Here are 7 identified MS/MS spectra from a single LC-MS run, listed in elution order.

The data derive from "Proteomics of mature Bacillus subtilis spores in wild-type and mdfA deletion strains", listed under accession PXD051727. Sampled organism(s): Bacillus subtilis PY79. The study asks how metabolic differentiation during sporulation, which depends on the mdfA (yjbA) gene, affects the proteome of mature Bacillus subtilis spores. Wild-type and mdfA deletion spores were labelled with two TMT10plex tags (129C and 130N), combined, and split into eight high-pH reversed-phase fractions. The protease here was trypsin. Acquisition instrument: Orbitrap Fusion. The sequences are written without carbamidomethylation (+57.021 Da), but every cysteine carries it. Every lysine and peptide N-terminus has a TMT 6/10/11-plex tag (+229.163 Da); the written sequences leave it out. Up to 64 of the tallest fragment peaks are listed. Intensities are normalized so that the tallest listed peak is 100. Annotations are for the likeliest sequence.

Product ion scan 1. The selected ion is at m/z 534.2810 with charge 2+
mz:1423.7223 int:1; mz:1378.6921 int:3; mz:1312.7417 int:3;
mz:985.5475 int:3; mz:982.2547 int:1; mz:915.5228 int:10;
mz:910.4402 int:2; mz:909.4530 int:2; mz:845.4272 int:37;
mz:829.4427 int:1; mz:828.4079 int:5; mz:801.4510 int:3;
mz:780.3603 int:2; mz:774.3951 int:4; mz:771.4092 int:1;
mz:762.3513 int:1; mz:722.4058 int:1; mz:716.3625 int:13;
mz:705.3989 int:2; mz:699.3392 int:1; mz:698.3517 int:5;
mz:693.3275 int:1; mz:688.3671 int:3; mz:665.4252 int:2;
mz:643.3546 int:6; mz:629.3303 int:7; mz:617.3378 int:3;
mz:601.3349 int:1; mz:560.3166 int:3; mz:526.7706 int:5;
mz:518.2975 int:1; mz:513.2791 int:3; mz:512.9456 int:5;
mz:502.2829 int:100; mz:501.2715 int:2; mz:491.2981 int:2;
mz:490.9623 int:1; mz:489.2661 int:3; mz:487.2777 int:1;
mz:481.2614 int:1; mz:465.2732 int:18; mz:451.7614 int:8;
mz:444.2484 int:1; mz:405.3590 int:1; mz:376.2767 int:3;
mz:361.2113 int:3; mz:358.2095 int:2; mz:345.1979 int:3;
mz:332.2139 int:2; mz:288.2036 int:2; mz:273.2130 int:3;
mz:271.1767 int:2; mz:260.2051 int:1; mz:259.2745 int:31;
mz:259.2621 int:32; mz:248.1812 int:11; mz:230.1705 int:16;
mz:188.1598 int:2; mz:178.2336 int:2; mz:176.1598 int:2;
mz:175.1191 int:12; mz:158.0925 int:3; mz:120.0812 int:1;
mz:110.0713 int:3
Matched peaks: y1-NH3 = 158.0925, y1 = 175.1191, intact tag = 230.1705, y2-NH3 = 271.1767, y2 = 288.2036, y3-NH3 = 358.2095, b1 = 361.2113, b2-CH4SO = 444.2484, b3-CH4SO = 501.2715, precursor-CH4SO²⁺ = 502.2829, y5 = 560.3166, b4-CH4SO = 629.3303, y6-CH4SO = 643.3546, b4 = 693.3275, b5-CH4SO = 716.3625, b5-H2O = 762.3513, b5 = 780.3603, b6-CH4SO = 829.4427
Peptide candidates:
1. MM(ox)GQSIR | 0.85
2. anything else | 0.15
Modified residues: oxidation on M2
Cleavages seen: 5 of 6
Source protein: Uncharacterized protein YvdQ (yvdQ, O06998)
Protein positions: 120-126
Organism: Bacillus subtilis

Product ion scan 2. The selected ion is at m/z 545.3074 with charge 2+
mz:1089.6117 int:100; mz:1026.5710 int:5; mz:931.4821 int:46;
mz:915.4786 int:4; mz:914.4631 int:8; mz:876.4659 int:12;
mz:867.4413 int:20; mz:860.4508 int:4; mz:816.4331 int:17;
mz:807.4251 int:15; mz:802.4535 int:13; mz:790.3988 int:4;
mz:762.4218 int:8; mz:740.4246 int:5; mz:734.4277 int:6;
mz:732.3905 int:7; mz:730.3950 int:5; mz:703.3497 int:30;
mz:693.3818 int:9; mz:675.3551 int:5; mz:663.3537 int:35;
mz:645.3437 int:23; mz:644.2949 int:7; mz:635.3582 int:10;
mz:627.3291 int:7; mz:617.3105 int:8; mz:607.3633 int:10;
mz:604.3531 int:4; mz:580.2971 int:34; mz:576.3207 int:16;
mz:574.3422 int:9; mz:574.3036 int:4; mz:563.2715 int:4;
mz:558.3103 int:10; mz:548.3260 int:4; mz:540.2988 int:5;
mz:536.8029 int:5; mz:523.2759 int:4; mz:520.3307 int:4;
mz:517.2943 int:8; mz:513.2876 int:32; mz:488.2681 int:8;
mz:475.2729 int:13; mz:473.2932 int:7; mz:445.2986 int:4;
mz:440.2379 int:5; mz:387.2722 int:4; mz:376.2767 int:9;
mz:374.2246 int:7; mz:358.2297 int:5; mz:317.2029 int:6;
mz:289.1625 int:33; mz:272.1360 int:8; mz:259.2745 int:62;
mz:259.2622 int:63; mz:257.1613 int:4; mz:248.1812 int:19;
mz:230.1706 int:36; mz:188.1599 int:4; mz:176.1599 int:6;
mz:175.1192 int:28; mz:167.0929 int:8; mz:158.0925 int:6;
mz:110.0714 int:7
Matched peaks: y1-NH3 = 158.0925, y1 = 175.1192, intact tag = 230.1706, y2-NH3 = 257.1613, b1 = 358.2297, y3 = 387.2722, b3 = 574.3036, a4 = 675.3551, b4 = 703.3497, y6 = 732.3905, b5 = 816.4331, precursor = 1089.6117
Peptide candidates:
1. QSEELVR | 0.90
Modified residues: only the fixed ones
Cleavages seen: 5 of 6
Source protein: Stage IV sporulation protein A (spoIVA, P35149)
Protein positions: 420-426
Organism: Bacillus subtilis

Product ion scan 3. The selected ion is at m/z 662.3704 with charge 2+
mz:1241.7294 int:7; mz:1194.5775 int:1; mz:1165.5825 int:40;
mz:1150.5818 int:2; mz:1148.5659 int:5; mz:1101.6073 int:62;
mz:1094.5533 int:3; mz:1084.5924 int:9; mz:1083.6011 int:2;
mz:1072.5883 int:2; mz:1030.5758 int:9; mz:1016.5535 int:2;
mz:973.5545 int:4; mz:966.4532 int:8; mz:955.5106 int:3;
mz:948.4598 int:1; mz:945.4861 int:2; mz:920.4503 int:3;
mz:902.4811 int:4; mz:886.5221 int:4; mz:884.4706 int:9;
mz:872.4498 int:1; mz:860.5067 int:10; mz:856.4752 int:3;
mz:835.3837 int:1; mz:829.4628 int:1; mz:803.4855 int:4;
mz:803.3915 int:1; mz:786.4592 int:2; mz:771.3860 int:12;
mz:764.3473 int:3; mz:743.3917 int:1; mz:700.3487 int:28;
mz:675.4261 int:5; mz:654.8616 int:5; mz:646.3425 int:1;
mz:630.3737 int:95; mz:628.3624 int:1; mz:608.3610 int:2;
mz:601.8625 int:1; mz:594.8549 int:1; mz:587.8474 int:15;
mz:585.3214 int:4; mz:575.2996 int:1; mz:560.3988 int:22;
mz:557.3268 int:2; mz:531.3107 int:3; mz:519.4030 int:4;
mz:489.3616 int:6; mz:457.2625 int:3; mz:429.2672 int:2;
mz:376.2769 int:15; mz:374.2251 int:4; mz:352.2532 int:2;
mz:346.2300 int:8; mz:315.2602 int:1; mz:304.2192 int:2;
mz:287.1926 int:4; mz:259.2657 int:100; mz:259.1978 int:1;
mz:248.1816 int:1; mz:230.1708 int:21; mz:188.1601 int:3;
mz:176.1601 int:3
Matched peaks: intact tag = 230.1708, a1 = 259.1978, b1 = 287.1926, a2 = 346.2300, b2 = 374.2251, y1 = 376.2769, b3-CH4SO = 457.2625, y2 = 489.3616, y3 = 560.3988, b4-CH4SO = 585.3214, precursor-CH4SO²⁺ = 630.3737, y4 = 675.4261, b5-CH4SO = 700.3487, b5 = 764.3473, b6-CH4SO = 771.3860, y5-NH3 = 786.4592, y5 = 803.4855, b6 = 835.3837, b7-CH4SO = 884.4706, y6-CH4SO = 886.5221, y7-CH4SO = 973.5545
Peptide candidates:
1. GSM(ox)QDALK | 0.90
Modified residues: oxidation on M3
Cleavages seen: 7 of 7
Source protein: Uncharacterized protein YurZ (yurZ, O32166)
Protein positions: 11-18
Organism: Bacillus subtilis

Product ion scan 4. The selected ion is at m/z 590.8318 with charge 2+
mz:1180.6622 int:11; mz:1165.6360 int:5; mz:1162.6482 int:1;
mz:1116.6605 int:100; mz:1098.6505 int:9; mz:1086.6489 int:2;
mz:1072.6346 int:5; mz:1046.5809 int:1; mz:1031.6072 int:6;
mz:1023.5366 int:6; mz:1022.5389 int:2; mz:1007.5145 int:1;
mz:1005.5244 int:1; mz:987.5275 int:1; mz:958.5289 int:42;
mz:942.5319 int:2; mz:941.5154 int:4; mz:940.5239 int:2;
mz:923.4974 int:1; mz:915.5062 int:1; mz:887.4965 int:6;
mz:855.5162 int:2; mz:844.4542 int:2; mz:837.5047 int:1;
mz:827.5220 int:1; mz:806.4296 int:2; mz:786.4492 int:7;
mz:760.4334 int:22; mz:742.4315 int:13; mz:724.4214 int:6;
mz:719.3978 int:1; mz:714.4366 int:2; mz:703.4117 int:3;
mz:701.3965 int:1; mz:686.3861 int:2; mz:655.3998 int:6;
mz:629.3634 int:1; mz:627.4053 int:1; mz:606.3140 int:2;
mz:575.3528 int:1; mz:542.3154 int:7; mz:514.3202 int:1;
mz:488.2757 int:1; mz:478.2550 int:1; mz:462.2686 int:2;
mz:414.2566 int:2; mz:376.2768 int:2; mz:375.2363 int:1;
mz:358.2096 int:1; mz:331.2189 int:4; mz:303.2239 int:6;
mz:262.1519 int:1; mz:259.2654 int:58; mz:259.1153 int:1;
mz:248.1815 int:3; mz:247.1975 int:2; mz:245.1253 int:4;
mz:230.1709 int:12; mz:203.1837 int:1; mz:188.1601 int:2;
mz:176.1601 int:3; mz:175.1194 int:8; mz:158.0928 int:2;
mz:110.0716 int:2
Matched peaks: y1-NH3 = 158.0928, y1 = 175.1194, intact tag = 230.1709, y2-NH3 = 245.1253, y2 = 262.1519, a1 = 303.2239, b1 = 331.2189, y3-NH3 = 358.2096, y3 = 375.2363, b2-CH4SO = 414.2566, y4 = 462.2686, b2 = 478.2550, b3-CH4SO = 542.3154, y5 = 575.3528, b3 = 606.3140, b4-CH4SO = 655.3998, y6-NH3 = 686.3861, y6 = 703.4117, b4 = 719.3978, b5-CH4SO = 742.4315, y7-CH4SO = 786.4492, b5 = 806.4296, b6-CH4SO = 855.5162, precursor = 1180.6622
Peptide candidates:
1. TM(ox)QLSISR | 0.90
Modified residues: oxidation on M2
Cleavages seen: 7 of 7
Source protein: Uncharacterized oxidoreductase YvaG (yvaG, O32229)
Protein positions: 159-166
Organism: Bacillus subtilis

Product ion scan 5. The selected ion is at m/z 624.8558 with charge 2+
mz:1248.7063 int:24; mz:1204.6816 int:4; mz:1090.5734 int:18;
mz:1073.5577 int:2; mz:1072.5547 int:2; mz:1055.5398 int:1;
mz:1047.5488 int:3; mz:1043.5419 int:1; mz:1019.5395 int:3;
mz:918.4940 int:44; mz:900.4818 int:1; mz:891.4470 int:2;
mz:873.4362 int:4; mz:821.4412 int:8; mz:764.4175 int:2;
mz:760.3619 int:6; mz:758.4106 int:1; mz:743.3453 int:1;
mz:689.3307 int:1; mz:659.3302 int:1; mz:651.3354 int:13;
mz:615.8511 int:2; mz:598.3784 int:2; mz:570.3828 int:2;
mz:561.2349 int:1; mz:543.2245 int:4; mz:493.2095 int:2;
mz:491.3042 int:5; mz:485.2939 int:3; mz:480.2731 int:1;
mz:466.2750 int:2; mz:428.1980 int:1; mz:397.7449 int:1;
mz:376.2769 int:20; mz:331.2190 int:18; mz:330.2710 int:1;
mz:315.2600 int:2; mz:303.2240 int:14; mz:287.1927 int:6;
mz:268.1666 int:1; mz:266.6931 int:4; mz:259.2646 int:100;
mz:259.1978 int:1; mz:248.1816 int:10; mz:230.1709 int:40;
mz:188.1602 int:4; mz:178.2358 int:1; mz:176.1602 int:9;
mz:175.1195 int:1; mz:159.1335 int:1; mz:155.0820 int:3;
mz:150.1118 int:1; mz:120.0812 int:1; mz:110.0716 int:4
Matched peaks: intact tag = 230.1709, int(PGI) = 268.1666, a1 = 303.2240, b1 = 331.2190, y1 = 376.2769, int(PGIC) = 428.1980, b3 = 485.2939, y2 = 491.3042, int(PGICD) = 543.2245, a4 = 570.3828, b4 = 598.3784, precursor-H2O²⁺ = 615.8511, y3 = 651.3354, b5 = 758.4106, y4 = 764.4175, y5 = 821.4412, b6 = 873.4362, y6-H2O = 900.4818, y6 = 918.4940, precursor = 1248.7063
Peptide candidates:
1. TPGICDK | 0.99
Modified residues: only the fixed ones
Cleavages seen: 6 of 6
Source protein: Adenylate kinase (adk, P16304)
Protein positions: 146-152
Organism: Bacillus subtilis

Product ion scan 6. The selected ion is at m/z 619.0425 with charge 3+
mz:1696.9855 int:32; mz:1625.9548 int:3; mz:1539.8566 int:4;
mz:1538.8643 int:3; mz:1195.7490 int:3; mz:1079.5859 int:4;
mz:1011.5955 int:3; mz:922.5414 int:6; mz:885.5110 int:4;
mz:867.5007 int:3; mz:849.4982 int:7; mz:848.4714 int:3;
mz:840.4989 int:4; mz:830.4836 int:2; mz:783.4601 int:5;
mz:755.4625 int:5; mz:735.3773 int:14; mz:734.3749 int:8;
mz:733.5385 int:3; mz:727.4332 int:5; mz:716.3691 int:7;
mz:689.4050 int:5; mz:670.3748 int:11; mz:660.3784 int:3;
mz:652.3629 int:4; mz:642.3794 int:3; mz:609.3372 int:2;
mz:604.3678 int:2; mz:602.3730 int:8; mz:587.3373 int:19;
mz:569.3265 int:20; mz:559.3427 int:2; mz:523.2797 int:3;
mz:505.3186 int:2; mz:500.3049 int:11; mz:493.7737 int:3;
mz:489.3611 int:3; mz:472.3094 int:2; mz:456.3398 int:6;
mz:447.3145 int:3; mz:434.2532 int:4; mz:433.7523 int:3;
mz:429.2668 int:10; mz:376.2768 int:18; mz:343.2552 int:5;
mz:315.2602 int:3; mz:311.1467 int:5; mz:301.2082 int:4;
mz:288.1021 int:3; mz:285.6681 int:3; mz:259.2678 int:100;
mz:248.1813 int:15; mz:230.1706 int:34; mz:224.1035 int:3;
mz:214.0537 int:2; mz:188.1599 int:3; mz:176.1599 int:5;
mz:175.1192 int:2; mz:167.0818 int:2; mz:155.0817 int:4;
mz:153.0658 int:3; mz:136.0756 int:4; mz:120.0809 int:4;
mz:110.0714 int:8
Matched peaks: imm. Y = 136.0756, intact tag = 230.1706, y1 = 376.2768, b4 = 660.3784, y2 = 733.5385, b6 = 830.4836, y6 = 1195.7490
Peptide candidates:
1. TSLELGYEKK | 0.90
Modified residues: only the fixed ones
Cleavages seen: 4 of 9
Source protein: Inner spore coat protein H (cotH, Q45535)
Protein positions: 167-176
Organism: Bacillus subtilis

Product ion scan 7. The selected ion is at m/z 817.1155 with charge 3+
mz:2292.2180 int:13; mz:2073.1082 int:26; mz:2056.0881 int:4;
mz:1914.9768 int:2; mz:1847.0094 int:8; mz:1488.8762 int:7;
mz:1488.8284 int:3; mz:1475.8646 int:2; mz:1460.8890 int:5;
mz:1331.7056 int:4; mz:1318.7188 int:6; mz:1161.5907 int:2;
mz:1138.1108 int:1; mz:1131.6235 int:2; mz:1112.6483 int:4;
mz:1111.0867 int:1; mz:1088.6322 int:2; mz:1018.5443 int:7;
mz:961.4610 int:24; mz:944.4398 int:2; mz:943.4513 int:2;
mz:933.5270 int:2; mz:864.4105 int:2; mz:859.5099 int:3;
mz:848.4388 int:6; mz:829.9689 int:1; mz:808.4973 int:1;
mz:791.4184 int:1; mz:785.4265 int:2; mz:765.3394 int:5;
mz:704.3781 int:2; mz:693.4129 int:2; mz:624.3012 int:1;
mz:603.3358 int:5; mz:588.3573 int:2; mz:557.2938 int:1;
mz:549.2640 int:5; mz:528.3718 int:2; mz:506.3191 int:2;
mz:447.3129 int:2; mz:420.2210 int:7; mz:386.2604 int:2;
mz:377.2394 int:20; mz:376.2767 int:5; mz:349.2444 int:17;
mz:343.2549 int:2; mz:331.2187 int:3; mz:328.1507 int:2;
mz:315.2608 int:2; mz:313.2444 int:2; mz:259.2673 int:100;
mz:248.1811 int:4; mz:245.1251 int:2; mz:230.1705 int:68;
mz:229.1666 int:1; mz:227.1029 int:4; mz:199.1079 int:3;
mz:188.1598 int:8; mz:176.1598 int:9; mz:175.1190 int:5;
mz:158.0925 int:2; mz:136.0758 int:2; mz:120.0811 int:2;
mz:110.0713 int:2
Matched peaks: imm. F = 120.0811, y1-NH3 = 158.0925, y1 = 175.1190, intact tag = 230.1705, y2-NH3 = 245.1251, int(PET) = 328.1507, a1 = 349.2444, b1 = 377.2394, y4 = 420.2210, int(GIK) = 528.3718, y5 = 549.2640, b3 = 603.3358, b4 = 704.3781, y7 = 765.3394, b5 = 791.4184, y14²⁺ = 829.9689, b6 = 848.4388, y8 = 864.4105, y9-H2O = 943.4513, y9-NH3 = 944.4398, y9 = 961.4610, b8 = 1018.5443, b9 = 1131.6235, b18²⁺ = 1138.1108, y10 = 1318.7188, a10 = 1460.8890, y12 = 1488.8284, b10 = 1488.8762, y16 = 1847.0094, y18-NH3 = 2056.0881, y18 = 2073.1082
Peptide candidates:
1. FPETSGIGIKPVSEEGTSR | 0.99
Modified residues: only the fixed ones
Cleavages seen: 14 of 18
Source protein: Isocitrate dehydrogenase [NADP] (icd, P39126)
Protein positions: 181-199
Organism: Bacillus subtilis